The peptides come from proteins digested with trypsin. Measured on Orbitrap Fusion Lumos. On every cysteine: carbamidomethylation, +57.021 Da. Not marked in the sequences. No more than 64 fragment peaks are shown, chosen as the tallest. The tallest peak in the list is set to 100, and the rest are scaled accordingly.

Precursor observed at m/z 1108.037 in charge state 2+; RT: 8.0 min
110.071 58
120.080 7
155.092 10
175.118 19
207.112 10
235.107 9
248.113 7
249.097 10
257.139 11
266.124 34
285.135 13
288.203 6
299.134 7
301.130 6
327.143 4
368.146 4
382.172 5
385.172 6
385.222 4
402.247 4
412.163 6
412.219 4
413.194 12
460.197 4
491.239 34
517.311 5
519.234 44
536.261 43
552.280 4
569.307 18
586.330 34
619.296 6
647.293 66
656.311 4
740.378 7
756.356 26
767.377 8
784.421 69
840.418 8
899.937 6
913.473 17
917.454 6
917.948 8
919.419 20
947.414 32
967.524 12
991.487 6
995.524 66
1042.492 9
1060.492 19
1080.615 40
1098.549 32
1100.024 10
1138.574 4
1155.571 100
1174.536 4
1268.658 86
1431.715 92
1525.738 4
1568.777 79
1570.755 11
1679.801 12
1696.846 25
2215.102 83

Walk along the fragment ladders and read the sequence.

The neutral mass calculated from the precursor m/z 1108.037 and charge 2+ is 2214.059 Da.

From the C-terminus, the y series, with water plus one proton (19.018) as its origin:
y1 175.118: +156.100 = R
y2 288.203: +113.085 = L/I
y3 402.247: +114.044 = N
y5 586.330: +184.083 = maybe P + S; order not shown
y7 784.421: +198.091 = maybe P + T; order not shown
y8 913.473: +129.052 = E
y10 1098.549: +185.076 = maybe A + N, or G + Q; order not shown
y11 1155.571: +57.022 = G
y12 1268.658: +113.087 = L/I
y13 1431.715: +163.057 = Y
y14 1568.777: +137.062 = H
y15 1696.846: +128.069 = Q
From: last y ion; to: whole peptide (MH+); difference: 518.22 = a stretch that the mass alone does not identify

b ladder, starting at 1.007 for a proton, read from the N-terminus:
b2 235.107: +234.100 = maybe A + Y, or F + S, or H + P; order not shown
b3 382.172: +147.065 = F
b4 519.234: +137.062 = H
b5 647.293: +128.059 = Q
b7 947.414: +300.121 = maybe H + Y, or N + W; order not shown
b8 1060.492: +113.078 = L/I
b(n) 1174.536: +114.044 = tentatively N, or G + G

Joining the ladders at b 1174.536 and y 1098.549: 57.01 = G
Joining the ladders at b 1174.536 and y 913.473: 128.07 = Q

Reading, N- to C-terminus: [234.100]FHQHYLGGQE[198.091][184.083]NLR (unresolved stretches are given as masses). Read L as L or I.

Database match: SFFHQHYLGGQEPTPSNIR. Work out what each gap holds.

234.100 Da is SF, whose residues add up to 234.100.
198.091 Da is PT, whose residues add up to 198.100.
184.083 Da is PS, whose residues add up to 184.085.
Its calculated mass is 2214.061 Da, and the precursor gives 2214.059.

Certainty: very high
Interpreted peaks: 110.071 immonium H | 120.080 immonium F | 175.118 y1 | 207.112 a2 | 235.107 b2 | 257.139 internal FH-CO | 266.124 internal HQ | 285.135 internal FH | 288.203 y2 | 299.134 internal PSN | 301.130 internal HY | 382.172 b3 | 385.222 y3-NH3 | 402.247 y3 | 412.219 internal PSNI | 413.194 internal FHQ | 491.239 a4 | 519.234 b4 | 569.307 y5-NH3 | 586.330 y5 | 619.296 a5 | 647.293 b5 | 784.421 y7 | 840.418 y15-NH3++ | 913.473 y8 | 917.454 y16++ | 917.948 y16++ 13C | 919.419 a7 | 947.414 b7 | 1042.492 b8-H2O | 1060.492 b8 | 1098.549 y10 | 1155.571 y11 | 1174.536 b10 | 1268.658 y12 | 1431.715 y13 | 1568.777 y14 | 1679.801 y15-NH3 | 1696.846 y15